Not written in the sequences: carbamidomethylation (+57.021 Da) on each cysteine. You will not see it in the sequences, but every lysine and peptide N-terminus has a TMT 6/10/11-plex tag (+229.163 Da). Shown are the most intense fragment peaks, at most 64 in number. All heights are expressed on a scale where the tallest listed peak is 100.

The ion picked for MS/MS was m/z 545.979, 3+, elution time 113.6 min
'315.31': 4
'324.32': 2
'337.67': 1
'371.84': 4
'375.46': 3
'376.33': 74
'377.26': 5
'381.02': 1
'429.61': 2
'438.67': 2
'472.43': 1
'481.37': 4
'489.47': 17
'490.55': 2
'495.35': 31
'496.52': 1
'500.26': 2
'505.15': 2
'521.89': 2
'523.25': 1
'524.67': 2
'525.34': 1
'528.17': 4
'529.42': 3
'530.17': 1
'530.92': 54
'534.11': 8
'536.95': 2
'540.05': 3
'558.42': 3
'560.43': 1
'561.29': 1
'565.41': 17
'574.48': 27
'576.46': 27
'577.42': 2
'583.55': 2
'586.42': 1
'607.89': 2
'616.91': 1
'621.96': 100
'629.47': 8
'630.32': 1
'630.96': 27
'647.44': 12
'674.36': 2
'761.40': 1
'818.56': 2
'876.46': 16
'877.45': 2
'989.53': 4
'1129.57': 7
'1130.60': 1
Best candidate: SEDLSDIASLK (prob. 99%)
Molecular formula: C65[13C]8H124N14[15N]2O25
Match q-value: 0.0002
From protein: Ganglioside-induced differentiation-associated protein 2 (GDAP2, Q9NXN4)
Location: 328-338
Measured neutral mass: 1634.915 Da
Residues the ladder does not order: S1-L4
Ions assigned: 621.96 (b10-H2O²⁺), 376.33 (y1), 530.92 (b8²⁺), 495.35 (b7²⁺), 576.46 (y3), 630.96 (b10²⁺), 574.48 (b9²⁺), 565.41 (b9-H2O²⁺), 489.47 (y2), 876.46 (b6), 647.44 (y4), 629.47 (y4-H2O), 1129.57 (b9-H2O), 377.26 (y1 13C), 371.84 (y5-H2O²⁺), 989.53 (b7), 558.42 (y3-H2O), 540.05 (precursor-H2O³⁺), 529.42 (y8-H2O²⁺), 674.36 (b4), 577.42 (y3 13C), 521.89 (b8-H2O²⁺), 877.45 (b6 13C), 490.55 (y2 13C), 761.40 (b5), 1130.60 (b9-H2O 13C), 630.32 (y4-H2O 13C)

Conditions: The sample material stems from Homo sapiens. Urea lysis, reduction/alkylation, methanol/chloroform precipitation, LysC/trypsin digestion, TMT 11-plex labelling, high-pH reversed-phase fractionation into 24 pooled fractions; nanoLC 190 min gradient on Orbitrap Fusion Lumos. Conditions of this sample: run type: fraction series; strain: Jurkat; material: cells; health: T-cell acute lymphoblastic leukemia cell line; time: 4 hours; tmt channels: vehicle (DMSO) x3, ALV1 1 µM, ALV2 1 µM; fraction: 9. The peptides result from digestion with trypsin. Peptides were fragmented with CID and the spectra were recorded on Orbitrap Fusion Lumos. The fragment scans are low resolution (about ±0.5 m/z).